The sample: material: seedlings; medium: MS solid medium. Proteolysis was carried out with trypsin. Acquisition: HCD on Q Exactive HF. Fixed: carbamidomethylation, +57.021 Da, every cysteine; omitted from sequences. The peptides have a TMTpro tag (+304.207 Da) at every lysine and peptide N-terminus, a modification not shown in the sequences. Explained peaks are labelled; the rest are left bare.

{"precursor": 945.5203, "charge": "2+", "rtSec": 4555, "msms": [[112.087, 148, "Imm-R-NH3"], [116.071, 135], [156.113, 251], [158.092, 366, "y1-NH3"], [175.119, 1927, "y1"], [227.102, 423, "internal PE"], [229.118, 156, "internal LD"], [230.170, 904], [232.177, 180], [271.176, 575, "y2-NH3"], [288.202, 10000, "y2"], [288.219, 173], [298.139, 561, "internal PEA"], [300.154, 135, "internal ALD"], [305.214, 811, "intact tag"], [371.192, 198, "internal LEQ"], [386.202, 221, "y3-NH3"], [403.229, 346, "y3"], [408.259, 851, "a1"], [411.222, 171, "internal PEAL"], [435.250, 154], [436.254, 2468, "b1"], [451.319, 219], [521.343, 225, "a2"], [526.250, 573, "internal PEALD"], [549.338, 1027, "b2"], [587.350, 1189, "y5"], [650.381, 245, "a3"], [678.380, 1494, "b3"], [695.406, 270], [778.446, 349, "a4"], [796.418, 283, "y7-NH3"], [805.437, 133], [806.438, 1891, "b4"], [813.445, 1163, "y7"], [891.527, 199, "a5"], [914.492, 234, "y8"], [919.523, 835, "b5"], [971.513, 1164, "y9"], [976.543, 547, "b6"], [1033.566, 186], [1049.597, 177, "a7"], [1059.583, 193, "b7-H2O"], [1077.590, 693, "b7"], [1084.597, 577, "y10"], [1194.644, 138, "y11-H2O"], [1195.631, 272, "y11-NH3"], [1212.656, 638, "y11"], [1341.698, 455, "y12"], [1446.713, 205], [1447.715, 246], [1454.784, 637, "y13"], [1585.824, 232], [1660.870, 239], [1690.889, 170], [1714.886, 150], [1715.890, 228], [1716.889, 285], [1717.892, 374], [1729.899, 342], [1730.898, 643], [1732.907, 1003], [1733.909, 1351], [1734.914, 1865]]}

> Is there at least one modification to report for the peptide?
None.

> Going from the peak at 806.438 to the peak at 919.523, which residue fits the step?
The separation is 113.085, consistent with leucine or isoleucine (L/I) at residue mass 113.084.

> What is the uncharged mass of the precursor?
First m/z − 1.00728, then × 2: 1889.026 Da.

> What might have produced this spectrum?
* MLEQIGTPEALDLR - 0.99

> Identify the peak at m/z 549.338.
Ion b2 is the peak at m/z 549.338: the first 2 residues (ML), charge 1+.

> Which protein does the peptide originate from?
Transaldolase (AN1_LOCUS22108, A0A654G0W2), residues 281 to 294; number of other genes with the same peptide: 1.

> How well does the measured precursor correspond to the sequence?
The computed m/z is 945.5199; the error is therefore +0.4 ppm.

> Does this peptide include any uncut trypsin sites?
No missed sites.